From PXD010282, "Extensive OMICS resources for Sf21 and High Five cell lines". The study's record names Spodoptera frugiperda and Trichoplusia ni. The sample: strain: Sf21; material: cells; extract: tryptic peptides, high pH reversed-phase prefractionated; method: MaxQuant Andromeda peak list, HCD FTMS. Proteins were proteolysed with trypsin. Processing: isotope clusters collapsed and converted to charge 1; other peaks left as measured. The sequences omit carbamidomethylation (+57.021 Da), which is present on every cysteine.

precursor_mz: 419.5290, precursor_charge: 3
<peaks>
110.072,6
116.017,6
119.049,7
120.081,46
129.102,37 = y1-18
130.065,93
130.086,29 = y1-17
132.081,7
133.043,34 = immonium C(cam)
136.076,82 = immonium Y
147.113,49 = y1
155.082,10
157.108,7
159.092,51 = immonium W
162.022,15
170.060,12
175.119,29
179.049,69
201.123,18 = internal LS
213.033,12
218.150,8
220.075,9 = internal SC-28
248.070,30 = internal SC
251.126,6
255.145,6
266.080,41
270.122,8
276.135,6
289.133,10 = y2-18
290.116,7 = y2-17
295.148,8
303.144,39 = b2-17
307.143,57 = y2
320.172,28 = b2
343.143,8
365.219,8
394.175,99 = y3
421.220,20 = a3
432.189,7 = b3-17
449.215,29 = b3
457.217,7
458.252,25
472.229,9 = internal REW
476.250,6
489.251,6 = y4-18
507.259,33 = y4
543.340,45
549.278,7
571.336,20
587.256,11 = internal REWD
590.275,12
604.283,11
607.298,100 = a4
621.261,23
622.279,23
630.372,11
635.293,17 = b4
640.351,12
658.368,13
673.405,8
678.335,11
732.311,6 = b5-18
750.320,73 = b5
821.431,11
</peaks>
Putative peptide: YREWDLSCK
Assignment confidence: 99%
PTMs: only the fixed ones
Elemental formula: C55H81N15O17S
Precursor error: -0.3 ppm